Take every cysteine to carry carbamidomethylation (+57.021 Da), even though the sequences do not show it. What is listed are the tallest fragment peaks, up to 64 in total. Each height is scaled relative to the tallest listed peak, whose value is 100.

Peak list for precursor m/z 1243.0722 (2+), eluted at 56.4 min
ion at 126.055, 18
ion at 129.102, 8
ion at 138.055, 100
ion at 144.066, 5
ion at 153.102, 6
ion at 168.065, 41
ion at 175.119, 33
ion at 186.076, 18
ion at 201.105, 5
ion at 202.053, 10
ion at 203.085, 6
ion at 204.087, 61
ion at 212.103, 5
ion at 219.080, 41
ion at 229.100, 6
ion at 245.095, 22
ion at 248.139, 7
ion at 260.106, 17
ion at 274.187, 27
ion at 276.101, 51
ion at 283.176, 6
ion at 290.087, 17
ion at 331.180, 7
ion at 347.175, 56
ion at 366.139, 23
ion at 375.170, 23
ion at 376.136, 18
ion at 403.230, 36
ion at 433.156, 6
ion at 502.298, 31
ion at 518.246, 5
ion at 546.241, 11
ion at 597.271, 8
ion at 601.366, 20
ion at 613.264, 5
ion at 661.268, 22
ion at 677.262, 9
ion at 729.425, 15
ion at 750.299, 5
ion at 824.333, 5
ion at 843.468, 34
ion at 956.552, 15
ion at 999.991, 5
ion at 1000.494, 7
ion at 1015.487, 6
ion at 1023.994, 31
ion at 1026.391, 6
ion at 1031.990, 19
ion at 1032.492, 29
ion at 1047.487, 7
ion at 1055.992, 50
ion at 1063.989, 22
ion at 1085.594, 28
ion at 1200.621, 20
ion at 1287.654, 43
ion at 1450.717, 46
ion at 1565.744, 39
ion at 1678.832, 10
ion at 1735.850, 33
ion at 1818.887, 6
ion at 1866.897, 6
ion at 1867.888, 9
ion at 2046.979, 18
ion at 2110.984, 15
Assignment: AM(ox)GVPM(ox)MGLDYSDEINQVVEVR
How sure: more likely than not
Lower-ranked matches: AM(ox)GVPMM(ox)GLDYSDEINQVVEVR (less likely)
Too few site-determining ions to place the modification firmly.
Taxon: Mus musculus
Assignments for the leading candidate: a(4) 347.175; b(3) 276.101; y(18)++ 1055.992; y(12) 1450.717; y(11) 1287.654; b(2) 219.080; y(13) 1565.744; y(3) 403.230; y(7) 843.468; y(1) 175.119; y(15) 1735.850; y(18)-CH4SO++ 1023.994; y(4) 502.298; y(9) 1085.594; y(2) 274.187; b(4) 375.170; int(PM(ox)MGLD) 661.268; int(PM(ox)) 245.095; y(10) 1200.621; y(5) 601.366; y(18)-CH4SO 2046.979; int(PM(ox)M) 376.136; y(18) 2110.984; y(8) 956.552; y(6) 729.425; int(PM(ox)MGL) 546.241; y(14) 1678.832; y(16) isotope 1867.888; y(18)-NH3++ 1047.487; int(PM(ox)MG) 433.156; y(16) 1866.897; b(7) 750.299; b(3)-CH4SO 212.103

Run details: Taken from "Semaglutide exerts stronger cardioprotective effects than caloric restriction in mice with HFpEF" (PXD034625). The sample analysed here came from Mus musculus. The sample: material: blood plasma. The proteins underwent trypsin digestion. Fragmented by HCD.